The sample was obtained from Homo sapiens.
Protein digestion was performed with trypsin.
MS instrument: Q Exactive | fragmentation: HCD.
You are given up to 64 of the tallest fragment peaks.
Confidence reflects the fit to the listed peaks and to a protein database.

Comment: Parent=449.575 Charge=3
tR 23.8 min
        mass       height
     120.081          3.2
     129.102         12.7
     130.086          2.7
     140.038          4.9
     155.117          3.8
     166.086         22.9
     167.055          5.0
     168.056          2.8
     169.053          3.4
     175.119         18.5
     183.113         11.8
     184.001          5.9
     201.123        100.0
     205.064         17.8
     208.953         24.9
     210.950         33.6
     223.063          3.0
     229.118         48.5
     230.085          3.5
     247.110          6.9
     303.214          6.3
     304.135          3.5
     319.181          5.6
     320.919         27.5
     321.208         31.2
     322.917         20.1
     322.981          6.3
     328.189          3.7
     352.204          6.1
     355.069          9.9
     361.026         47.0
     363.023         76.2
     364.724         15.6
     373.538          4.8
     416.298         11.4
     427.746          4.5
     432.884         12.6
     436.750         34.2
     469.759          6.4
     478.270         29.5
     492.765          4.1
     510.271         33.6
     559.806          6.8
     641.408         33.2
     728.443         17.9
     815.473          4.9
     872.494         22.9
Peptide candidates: {"DLVM[+15.9949]GSSPQLKR": "99%"}
PTMs: oxidation on M4
Elemental formula: C56H99N17O19S
Matched intensity: 55%
Protein's organism: Homo sapiens
Measured neutral mass: 1345.703 Da
Order taken from the database: D1-L2, P8-Q9
Peak identities: 175.119 is y1; 201.123 is a2; 205.064 is int. M[+15.9949]G; 229.118 is b2; 247.110 is int. VM[+15.9949]; 303.214 is y2; 321.208 is y5^2; 328.189 is b3; 364.724 is y6^2; 373.538 is y10^3; 416.298 is y3; 427.746 is y8-H2O^2; 436.750 is y8^2; 478.270 is y9-CH4SO^2; 510.271 is y9^2; 559.806 is y10^2; 641.408 is y5; 728.443 is y6; 815.473 is y7; 872.494 is y8